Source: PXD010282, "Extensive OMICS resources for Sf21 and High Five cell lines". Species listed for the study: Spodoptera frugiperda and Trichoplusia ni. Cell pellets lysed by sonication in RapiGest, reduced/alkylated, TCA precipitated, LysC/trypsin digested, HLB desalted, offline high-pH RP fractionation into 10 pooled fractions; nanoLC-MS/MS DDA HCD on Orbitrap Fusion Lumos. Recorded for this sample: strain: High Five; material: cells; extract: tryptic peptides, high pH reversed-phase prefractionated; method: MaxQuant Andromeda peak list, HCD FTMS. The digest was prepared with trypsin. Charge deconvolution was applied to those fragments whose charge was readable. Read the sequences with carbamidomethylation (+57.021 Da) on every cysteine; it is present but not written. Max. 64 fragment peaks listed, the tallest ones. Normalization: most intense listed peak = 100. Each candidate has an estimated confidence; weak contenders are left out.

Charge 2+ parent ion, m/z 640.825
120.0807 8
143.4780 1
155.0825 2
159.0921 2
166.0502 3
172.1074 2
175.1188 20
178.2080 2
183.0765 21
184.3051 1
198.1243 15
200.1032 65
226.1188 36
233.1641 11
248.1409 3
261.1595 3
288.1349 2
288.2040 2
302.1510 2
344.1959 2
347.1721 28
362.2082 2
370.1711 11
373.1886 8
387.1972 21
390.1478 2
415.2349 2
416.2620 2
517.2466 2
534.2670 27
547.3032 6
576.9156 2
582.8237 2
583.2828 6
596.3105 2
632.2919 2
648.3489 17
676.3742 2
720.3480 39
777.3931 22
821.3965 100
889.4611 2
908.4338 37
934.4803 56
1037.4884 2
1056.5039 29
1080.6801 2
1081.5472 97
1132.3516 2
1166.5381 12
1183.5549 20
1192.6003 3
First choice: AQFITWFPDR [0.99]
Modified residues: none
Elemental formula: C62H85N15O15
Calculated mass: 1279.6350 Da
Explained intensity: 67%
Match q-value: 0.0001
Neutral mass: 1279.635 Da
Residues the ladder does not order: A1-Q2, P8-D9
Interpreted peaks: 120.0807 = F immonium, 159.0921 = W immonium, 172.1074 = a2, 175.1188 = y1, 183.0765 = b2-NH3, 200.1032 = b2, 233.1641 = int(FI-CO), 261.1595 = int(FI), 288.1349 = int(TW), 344.1959 = int(FIT-H2O), 347.1721 = b3, 362.2082 = int(FIT), 370.1711 = y3-NH3, 387.1972 = y3, 517.2466 = y4-NH3, 534.2670 = y4, 720.3480 = y5, 821.3965 = y6, 934.4803 = y7, 1081.5472 = y8